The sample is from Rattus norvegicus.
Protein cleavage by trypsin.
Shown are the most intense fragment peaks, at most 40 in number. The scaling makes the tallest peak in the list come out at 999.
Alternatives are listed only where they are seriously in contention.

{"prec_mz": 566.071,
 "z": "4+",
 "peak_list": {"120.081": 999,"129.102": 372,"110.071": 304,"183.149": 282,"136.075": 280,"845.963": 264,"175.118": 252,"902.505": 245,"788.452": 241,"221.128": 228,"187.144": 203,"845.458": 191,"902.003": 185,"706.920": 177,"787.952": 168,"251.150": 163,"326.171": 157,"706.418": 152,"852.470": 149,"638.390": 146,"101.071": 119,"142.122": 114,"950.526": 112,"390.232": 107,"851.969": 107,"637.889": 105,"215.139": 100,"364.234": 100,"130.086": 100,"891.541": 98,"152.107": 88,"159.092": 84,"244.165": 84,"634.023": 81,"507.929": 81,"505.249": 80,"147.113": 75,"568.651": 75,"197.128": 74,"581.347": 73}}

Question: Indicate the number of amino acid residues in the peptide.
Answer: Its length is 18 residues.

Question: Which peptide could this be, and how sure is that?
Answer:
* LTFPLDYHLNRPFIFVLR (prob. 0.99)

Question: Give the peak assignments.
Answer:
110.071  imm(H)
120.081  imm(F)
136.075  imm(Y)
175.118  y1
187.144  a2
197.128  b2-H2O
215.139  b2
251.150  int. HL
326.171  int. PLD
581.347  y9 2+
634.023  y15 3+
637.889  y10 2+
638.390  y10 2+ iso1
706.418  y11 2+
706.920  y11 2+ iso1
787.952  y12 2+
788.452  y12 2+ iso1
845.458  y13 2+
845.963  y13 2+ iso1
891.541  y7
902.003  y14 2+
902.505  y14 2+ iso1
950.526  y15 2+

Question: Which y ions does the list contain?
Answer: y1, y7, y9, y10, y11, y12, y13, y14 and y15.

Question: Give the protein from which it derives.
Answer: Alpha-2 antiplasmin (Serpinf1, Q68G45), residues 382 to 399.

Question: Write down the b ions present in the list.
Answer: b2.